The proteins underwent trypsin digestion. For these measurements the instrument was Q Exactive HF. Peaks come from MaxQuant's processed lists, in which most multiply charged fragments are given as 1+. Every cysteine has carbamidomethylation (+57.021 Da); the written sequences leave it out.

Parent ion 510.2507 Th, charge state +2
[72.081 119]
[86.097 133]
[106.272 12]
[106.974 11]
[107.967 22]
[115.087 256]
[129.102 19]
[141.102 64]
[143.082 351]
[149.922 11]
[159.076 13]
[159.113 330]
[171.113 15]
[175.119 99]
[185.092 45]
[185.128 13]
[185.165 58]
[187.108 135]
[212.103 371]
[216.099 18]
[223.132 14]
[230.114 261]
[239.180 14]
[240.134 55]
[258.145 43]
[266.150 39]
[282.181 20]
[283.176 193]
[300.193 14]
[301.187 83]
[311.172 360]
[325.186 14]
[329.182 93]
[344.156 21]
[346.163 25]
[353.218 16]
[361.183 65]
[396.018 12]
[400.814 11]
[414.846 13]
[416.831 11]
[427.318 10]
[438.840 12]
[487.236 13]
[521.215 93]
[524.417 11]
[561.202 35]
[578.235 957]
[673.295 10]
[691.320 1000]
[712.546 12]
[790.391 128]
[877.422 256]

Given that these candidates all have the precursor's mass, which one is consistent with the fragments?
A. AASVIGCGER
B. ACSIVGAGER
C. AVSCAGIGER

AASVIGCGER, labeled A. Totals of matched b and y ions: 11 for A, 2 for B and 5 for C.

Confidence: near certain
Explained peaks: imm V (72.081); imm L/I (86.097); a2 (115.087); b2 (143.082); int. AS (159.076); int. SV-CO (159.113); int. IG (171.113); y1 (175.119); int. SV (187.108); b3-H2O (212.103); b3 (230.114); int. ASV-H2O (240.134); int. ASV (258.145); int. SVI-H2O (282.181); int. SVI (300.193); a4 (301.187); b4-H2O (311.172); b4 (329.182); y3-NH3 (344.156); y6 2+ (346.163); y3 (361.183); y4 (521.215); y5 (578.235); y6 (691.320); y7 (790.391); y8 (877.422)